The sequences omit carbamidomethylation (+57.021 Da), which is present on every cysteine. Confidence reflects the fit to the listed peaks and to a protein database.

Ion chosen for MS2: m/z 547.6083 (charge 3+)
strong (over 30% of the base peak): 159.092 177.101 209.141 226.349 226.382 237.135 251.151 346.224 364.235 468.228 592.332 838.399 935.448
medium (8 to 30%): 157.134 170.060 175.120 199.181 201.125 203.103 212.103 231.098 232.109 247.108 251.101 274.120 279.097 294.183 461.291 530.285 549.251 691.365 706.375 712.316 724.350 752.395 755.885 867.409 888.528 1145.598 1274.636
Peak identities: {"294.183": "y2 +FK", "724.350": "y6", "838.399": "y7 +N", "935.448": "y8 +P", "468.228": "y8++", "251.151": "b2 +HL", "364.235": "b3 +I", "461.291": "b4 +P", "592.332": "b5 +M", "706.375": "b6 +N", "346.224": "b3-H2O"}
Top candidate: HLIPMNPNDDSLFK [99%]
PTMs: none | Chemical formula: C73H113N19O22S | Calculated monoisotopic mass: 1639.8028 Da | Error: +0.1 ppm | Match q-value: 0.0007 | Source protein: Plastin-1 (PLS1, Q14651) | Position in protein: 144-157 | Taxon: Homo sapiens | Order not shown by the fragments: H1-L2, D9-L12, F13-K14

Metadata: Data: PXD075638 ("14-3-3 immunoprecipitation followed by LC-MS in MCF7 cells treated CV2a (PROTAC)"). The sample analysed here came from Homo sapiens. Recorded for this sample: strain: MCF7; material: cells; extract: pan-14-3-3 immunoprecipitation. Proteolysis: trypsin. How were the spectra acquired? On Orbitrap Exploris 480, using HCD.